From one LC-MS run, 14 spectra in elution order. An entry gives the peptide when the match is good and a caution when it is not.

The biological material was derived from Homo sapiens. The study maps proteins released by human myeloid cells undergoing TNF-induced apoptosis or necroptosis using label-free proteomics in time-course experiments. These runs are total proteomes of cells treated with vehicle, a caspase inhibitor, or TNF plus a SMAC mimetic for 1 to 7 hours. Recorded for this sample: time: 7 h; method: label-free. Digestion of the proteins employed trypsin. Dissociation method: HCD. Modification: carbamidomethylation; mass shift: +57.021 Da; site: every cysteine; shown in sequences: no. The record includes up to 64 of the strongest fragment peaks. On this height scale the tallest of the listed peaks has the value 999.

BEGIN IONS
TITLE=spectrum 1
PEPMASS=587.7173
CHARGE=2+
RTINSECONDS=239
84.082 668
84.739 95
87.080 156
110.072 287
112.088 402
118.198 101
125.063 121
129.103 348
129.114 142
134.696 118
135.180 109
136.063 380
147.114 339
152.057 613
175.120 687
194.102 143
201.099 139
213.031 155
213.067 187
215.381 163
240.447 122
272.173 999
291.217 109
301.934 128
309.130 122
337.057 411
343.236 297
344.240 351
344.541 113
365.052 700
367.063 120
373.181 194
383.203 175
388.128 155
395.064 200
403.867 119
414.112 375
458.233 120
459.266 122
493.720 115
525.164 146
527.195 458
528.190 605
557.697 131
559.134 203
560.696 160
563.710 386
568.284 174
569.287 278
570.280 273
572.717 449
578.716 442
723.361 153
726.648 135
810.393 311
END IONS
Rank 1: no peptide assigned

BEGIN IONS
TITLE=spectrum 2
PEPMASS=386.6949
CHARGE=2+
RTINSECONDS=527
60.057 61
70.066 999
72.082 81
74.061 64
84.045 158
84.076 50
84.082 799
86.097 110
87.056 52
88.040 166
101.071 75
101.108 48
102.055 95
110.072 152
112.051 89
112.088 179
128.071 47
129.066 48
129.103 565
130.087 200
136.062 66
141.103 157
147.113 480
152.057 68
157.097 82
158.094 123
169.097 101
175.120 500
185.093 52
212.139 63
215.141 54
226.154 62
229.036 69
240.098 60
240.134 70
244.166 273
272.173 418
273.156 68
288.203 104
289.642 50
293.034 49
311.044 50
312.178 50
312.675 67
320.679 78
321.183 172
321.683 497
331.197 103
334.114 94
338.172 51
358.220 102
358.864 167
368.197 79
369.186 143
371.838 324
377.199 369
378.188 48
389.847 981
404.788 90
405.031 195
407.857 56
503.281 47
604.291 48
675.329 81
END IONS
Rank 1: no peptide assigned

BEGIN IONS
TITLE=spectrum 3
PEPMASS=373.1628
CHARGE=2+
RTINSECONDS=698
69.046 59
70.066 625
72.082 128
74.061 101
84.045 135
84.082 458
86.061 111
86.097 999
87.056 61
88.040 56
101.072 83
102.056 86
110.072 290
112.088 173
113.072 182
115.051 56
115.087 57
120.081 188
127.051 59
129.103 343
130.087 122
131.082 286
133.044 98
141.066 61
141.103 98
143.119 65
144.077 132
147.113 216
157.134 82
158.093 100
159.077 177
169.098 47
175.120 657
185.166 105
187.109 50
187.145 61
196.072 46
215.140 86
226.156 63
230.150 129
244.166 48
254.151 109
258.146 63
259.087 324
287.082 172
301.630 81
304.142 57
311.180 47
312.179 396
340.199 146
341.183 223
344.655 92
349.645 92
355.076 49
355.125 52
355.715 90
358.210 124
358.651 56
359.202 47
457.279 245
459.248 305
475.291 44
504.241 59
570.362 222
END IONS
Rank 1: no confident match

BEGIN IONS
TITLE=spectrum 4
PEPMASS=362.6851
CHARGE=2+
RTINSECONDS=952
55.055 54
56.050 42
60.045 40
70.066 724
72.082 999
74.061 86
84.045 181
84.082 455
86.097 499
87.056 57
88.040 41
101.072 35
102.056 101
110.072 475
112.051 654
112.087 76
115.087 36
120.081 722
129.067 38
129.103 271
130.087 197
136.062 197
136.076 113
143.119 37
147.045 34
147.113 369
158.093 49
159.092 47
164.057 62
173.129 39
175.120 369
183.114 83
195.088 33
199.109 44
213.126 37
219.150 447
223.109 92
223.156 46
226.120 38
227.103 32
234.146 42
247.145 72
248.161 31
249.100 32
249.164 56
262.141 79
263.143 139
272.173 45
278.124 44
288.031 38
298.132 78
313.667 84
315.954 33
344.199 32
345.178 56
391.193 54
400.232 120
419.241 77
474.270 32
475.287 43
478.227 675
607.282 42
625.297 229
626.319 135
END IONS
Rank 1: unidentified

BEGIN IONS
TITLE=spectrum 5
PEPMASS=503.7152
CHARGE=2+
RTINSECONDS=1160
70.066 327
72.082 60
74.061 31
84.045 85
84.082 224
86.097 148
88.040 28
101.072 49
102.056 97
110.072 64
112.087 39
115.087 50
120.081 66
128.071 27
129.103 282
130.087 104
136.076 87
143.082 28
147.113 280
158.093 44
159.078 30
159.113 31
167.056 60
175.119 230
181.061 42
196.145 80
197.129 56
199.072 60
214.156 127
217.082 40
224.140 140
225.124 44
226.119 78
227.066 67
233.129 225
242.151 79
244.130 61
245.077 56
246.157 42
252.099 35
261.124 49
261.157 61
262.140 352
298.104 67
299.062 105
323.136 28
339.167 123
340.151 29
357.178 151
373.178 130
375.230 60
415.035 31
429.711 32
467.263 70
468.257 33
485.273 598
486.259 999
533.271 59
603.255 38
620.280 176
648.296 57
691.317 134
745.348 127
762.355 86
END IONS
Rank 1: unknown

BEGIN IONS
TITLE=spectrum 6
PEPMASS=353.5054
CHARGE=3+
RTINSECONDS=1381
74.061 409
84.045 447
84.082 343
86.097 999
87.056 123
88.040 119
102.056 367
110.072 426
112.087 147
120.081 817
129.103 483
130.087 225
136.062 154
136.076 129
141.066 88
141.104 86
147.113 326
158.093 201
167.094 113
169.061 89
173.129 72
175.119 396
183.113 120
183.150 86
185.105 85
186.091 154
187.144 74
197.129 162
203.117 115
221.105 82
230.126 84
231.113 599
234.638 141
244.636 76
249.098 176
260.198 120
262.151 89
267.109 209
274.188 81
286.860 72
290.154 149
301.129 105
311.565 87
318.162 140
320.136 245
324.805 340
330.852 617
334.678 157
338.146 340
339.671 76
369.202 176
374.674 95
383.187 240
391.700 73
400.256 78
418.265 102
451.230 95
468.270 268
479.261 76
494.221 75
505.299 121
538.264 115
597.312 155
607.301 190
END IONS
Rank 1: no confident match

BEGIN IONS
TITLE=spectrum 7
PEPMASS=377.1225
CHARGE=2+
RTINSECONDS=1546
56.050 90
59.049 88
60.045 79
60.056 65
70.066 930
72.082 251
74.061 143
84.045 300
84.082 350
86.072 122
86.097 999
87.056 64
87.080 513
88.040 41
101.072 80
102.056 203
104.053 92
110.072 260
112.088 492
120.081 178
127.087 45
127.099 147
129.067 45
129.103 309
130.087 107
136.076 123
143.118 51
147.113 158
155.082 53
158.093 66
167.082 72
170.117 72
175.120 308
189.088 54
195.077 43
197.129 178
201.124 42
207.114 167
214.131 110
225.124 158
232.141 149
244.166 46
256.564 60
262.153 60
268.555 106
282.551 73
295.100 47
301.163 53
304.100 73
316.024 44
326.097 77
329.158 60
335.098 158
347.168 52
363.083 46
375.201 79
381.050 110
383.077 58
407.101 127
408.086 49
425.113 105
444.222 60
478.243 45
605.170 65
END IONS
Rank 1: unidentified

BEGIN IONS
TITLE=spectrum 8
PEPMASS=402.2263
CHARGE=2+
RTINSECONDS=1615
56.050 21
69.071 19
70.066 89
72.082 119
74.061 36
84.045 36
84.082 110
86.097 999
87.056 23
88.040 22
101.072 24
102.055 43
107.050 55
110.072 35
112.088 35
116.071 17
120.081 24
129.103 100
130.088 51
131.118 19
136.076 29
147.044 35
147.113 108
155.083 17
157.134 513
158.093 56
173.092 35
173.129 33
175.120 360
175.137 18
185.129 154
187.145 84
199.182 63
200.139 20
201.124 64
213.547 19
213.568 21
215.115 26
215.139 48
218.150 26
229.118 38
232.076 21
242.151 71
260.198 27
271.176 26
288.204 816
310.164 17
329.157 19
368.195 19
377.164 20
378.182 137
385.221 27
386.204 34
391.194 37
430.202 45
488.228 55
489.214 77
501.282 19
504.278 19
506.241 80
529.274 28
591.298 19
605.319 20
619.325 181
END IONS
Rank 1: ALIQCAK
How sure: 0.85
Other contenders: none of these, probability 0.15
Annotation: Q-NH3 immonium (84.045) | K-NH3 immonium (84.082) | L/I immonium (86.097) | Q immonium (101.072) | y1-H2O (129.103) | y1-NH3 (130.088) | y1 (147.113) | a2 (157.134) | b2 (185.129) | y2-H2O (200.139) | y2-NH3 (201.124) | y2 (218.150) | int CA (232.076) | int IQ (242.151) | y5(2+) (310.164) | y3 (378.182) | y4-H2O (488.228) | y4-NH3 (489.214) | y4 (506.241) | y5 (619.325)
Probable co-eluting peptide: RGDTVATLSER/3 at m/z 402.21, with y1 (175.120) | b3 (329.157) | y3 (391.194) | y4 (504.278) | b5 (529.274)

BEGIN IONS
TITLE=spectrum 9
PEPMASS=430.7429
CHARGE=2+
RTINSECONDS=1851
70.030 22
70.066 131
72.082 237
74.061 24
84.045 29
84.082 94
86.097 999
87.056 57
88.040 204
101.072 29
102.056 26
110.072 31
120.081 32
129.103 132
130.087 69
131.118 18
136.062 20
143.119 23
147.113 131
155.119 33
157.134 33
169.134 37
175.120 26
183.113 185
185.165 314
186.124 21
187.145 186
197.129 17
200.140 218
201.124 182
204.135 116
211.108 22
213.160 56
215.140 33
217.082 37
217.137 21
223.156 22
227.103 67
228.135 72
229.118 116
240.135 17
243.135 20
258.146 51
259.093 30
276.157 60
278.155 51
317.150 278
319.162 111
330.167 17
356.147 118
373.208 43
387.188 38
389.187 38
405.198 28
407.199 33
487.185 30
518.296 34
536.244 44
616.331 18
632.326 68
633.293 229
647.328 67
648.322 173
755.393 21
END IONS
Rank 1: VLSREEK
How sure: 0.40
Other contenders: none of these, probability 0.60
Annotation: V immonium (72.082) | E-H2O immonium (84.045) | K-NH3 immonium (84.082) | L/I immonium (86.097) | E immonium (102.056) | y1-H2O (129.103) | y1-NH3 (130.087) | y1 (147.113) | a2 (185.165) | b2 (213.160) | y2-H2O (258.146) | y2 (276.157) | y3-H2O (387.188) | y3 (405.198)

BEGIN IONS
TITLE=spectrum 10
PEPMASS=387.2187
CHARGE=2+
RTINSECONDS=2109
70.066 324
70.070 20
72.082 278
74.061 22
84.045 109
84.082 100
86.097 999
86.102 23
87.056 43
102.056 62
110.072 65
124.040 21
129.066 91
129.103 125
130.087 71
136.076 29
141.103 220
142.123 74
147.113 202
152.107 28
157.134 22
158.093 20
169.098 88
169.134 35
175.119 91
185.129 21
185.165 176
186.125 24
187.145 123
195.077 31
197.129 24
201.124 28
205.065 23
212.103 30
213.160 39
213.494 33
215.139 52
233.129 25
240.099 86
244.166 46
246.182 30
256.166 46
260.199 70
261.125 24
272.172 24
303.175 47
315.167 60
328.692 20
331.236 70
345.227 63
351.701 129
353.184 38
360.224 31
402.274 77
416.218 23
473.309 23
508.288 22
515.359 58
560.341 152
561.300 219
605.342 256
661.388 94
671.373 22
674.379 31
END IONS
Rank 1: APPYLGR
How sure: 0.75
Other contenders: none of these, probability 0.25
Annotation: P immonium (70.066) | L/I immonium (86.097) | Y immonium (136.076) | a2 (141.103) | y1-NH3 (158.093) | b2 (169.098) | y1 (175.119) | int PY-CO (233.129) | int PY (261.125) | y5(2+) (303.175) | y3 (345.227) | y6(2+) (351.701) | y4 (508.288) | y5 (605.342)

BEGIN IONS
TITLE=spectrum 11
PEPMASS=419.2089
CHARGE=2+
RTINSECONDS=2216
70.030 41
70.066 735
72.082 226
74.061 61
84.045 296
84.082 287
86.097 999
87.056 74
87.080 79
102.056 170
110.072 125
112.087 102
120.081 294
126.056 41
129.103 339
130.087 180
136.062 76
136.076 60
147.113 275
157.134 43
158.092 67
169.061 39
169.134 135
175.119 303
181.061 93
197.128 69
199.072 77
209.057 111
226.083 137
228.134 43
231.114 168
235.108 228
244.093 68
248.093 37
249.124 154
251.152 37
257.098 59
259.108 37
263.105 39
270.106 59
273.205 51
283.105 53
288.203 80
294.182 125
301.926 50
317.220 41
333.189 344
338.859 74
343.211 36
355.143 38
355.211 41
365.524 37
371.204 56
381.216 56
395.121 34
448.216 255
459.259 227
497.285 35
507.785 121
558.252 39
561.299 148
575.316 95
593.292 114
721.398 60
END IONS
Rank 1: EFLDGTR
How sure: 0.65
Other contenders: none of these, probability 0.35
Annotation: T immonium (74.061) | E-H2O immonium (84.045) | L/I immonium (86.097) | a1 (102.056) | R-NH3 immonium (112.087) | F immonium (120.081) | y1-NH3 (158.092) | y1 (175.119) | a2 (249.124) | b2-H2O (259.108) | y3 (333.189) | y4 (448.216) | y5 (561.299)

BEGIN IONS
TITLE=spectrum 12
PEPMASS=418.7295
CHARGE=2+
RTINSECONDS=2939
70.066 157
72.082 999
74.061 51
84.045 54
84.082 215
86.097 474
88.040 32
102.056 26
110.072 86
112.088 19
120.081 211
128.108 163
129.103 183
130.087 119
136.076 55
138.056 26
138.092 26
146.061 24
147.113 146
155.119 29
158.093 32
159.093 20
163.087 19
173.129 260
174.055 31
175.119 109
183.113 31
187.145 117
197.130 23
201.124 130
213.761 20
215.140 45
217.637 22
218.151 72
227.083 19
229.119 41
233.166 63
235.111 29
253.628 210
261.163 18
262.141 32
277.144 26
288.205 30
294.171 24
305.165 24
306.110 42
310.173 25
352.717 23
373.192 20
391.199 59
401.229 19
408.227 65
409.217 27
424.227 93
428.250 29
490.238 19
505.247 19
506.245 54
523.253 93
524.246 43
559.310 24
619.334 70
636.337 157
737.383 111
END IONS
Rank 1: SLINFDK
How sure: 0.75
Other contenders: none of these, probability 0.25
Annotation: K-NH3 immonium (84.082) | L/I immonium (86.097) | D immonium (88.040) | F immonium (120.081) | y1-H2O (129.103) | y1-NH3 (130.087) | y1 (147.113) | a2 (173.129) | b2-H2O (183.113) | b2 (201.124) | y2 (262.141) | y3-H2O (391.199) | b4 (428.250) | y4-H2O (505.247) | y4 (523.253) | y5 (636.337)

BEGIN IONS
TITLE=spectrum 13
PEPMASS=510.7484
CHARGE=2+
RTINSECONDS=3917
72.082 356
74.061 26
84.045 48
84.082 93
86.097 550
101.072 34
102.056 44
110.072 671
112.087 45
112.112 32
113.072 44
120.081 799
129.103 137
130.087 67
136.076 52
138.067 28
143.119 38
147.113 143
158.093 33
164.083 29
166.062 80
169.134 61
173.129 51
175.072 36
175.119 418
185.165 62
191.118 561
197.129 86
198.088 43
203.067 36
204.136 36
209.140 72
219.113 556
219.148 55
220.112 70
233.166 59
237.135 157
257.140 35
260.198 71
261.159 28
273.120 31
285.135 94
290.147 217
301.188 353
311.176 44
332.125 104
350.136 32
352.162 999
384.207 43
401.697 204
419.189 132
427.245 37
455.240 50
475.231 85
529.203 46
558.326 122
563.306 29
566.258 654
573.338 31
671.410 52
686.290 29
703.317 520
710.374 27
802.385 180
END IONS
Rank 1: unknown

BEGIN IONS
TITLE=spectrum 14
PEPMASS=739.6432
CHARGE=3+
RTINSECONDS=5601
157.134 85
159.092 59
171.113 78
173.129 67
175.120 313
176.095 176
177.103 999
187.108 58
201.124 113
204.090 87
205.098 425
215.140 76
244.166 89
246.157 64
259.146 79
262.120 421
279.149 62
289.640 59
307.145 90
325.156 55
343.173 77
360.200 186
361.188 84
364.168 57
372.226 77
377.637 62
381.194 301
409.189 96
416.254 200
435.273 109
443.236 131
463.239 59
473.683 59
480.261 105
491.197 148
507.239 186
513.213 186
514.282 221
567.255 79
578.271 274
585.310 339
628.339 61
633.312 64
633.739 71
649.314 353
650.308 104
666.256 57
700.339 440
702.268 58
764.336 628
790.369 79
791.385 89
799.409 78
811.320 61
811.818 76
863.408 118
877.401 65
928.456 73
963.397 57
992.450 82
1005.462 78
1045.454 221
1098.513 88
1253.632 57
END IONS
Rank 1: not identified